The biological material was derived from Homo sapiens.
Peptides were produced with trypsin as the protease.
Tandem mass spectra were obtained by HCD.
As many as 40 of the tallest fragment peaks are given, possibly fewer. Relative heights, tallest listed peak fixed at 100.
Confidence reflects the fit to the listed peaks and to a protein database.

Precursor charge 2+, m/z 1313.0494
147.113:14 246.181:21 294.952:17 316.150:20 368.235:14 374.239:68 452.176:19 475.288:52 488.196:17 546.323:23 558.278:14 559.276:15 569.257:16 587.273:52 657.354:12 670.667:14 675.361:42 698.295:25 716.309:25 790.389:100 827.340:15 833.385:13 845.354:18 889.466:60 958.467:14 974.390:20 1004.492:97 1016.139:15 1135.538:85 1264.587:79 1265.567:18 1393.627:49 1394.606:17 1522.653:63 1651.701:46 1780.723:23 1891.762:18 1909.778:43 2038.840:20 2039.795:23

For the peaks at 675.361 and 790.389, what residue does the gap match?
Difference 115.028, in line with aspartate (D) (residue mass 115.027).

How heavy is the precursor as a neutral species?
2624.084 Da. Working: subtract the proton mass 1.00728 from the m/z, then multiply by 2.

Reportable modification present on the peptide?
No modification to report.

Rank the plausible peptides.
GDLSDVEEEEEEEMDVDEATGAVK (99%)

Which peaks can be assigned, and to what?
y1 (147.113); y2 (246.181); int(DLS) (316.150); y4 (374.239); y5 (475.288); b5 (488.196); y6 (546.323); a6 (559.276); b6-18 (569.257); b6 (587.273); y7-18 (657.354); y7 (675.361); b7-18 (698.295); b7 (716.309); y8 (790.389); b8-18 (827.340); b8 (845.354); y9 (889.466); b9 (974.390); y10 (1004.492); y11 (1135.538); y12 (1264.587); y13 (1393.627); y14 (1522.653); y15 (1651.701); y16 (1780.723); y17-18 (1891.762); y17 (1909.778); y18 (2038.840)